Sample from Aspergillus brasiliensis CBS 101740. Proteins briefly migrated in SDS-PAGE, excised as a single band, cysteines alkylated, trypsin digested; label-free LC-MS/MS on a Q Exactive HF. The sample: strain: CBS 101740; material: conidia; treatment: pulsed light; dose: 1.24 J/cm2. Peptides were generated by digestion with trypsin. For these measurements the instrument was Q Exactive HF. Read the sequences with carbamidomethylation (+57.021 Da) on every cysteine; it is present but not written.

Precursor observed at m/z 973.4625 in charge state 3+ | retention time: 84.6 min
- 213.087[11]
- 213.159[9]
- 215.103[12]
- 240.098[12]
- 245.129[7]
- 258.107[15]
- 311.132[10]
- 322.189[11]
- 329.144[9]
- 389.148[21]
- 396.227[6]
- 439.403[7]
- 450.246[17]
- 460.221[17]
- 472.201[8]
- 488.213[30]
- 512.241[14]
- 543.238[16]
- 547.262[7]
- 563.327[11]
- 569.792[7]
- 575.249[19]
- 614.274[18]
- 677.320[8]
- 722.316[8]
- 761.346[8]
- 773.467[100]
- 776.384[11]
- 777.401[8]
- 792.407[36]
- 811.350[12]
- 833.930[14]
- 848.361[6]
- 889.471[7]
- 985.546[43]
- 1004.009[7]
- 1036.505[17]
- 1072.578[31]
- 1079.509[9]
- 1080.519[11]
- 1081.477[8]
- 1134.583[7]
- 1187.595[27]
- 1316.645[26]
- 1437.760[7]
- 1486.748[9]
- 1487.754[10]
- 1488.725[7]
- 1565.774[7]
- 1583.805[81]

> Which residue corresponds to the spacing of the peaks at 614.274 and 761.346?
The gap comes to 147.072. The residue that fits is phenylalanine (F), residue mass 147.068.

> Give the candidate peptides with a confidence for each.
DVEQAAFSPGSM(+15.99)VPGIEDSPDPLLQFR, 90%

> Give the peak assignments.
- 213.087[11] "int(PD)"
- 213.159[9] "?"
- 215.103[12] "b2"
- 240.098[12] "int(EQ-18)"
- 245.129[7] "?"
- 258.107[15] "int(EQ)"
- 311.132[10] "int(EQA-18)"
- 322.189[11] "y2"
- 329.144[9] "int(EQA)"
- 389.148[21] "int(PGSM(+15.99))"
- 396.227[6] "?"
- 439.403[7] "?"
- 450.246[17] "y3"
- 460.221[17] "?"
- 472.201[8] "b4"
- 488.213[30] "?"
- 512.241[14] "?"
- 543.238[16] "b5"
- 547.262[7] "?"
- 563.327[11] "y4"
- 569.792[7] "?"
- 575.249[19] "?"
- 614.274[18] "b6"
- 677.320[8] "?"
- 722.316[8] "?"
- 761.346[8] "b7"
- 773.467[100] "y6"
- 776.384[11] "?"
- 777.401[8] "?"
- 792.407[36] "y14^2"
- 811.350[12] "?"
- 833.930[14] "?"
- 848.361[6] "?"
- 889.471[7] "?"
- 985.546[43] "y8"
- 1004.009[7] "?"
- 1036.505[17] "?"
- 1072.578[31] "y9"
- 1079.509[9] "y20^2"
- 1080.519[11] "?"
- 1081.477[8] "?"
- 1134.583[7] "?"
- 1187.595[27] "y10"
- 1316.645[26] "y11"
- 1437.760[7] "?"
- 1486.748[9] "y13"
- 1487.754[10] "y13 iso1"
- 1488.725[7] "?"
- 1565.774[7] "y14-18"
- 1583.805[81] "y14"

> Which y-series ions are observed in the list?
y2, y3, y4, y6, y8, y9, y10, y11, y13, y14 and y20.

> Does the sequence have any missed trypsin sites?
Zero.

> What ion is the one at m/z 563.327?
m/z 563.327, ion y4, the last 4 residues (LQFR), charge 1+.